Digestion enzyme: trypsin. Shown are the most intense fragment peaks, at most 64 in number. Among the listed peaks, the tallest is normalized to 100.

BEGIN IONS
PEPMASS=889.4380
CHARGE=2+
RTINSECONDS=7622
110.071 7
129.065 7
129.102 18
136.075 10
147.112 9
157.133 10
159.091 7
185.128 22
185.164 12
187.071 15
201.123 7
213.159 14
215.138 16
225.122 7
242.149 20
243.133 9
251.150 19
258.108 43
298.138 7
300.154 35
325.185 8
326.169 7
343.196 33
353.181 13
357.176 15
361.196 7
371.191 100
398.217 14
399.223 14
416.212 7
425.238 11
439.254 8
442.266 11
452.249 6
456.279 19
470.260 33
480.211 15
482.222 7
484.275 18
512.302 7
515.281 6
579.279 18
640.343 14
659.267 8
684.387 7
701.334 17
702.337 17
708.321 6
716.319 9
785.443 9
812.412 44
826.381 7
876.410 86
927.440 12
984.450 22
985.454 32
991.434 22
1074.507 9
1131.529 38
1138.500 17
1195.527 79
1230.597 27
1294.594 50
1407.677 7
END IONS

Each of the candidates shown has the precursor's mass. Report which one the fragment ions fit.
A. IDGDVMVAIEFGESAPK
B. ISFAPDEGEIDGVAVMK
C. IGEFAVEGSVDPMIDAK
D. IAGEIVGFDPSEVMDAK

D fits best.

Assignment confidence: 0.99
Annotation: 371.191 b4, 876.410 y8, 1195.527 y11, 1294.594 y12, 258.108 internal AGE, 300.154 internal GEI, 343.196 a4, 185.128 b2, 991.434 y9, 242.149 b3, 456.279 a5, 484.275 b5, 129.102 y1-H2O, 1138.500 y10, 399.223 internal GEIV, 353.181 b4-H2O, 157.133 a2, 147.112 y1, 659.267 internal PSEVMD, 1407.677 y13, 201.123 y2-NH3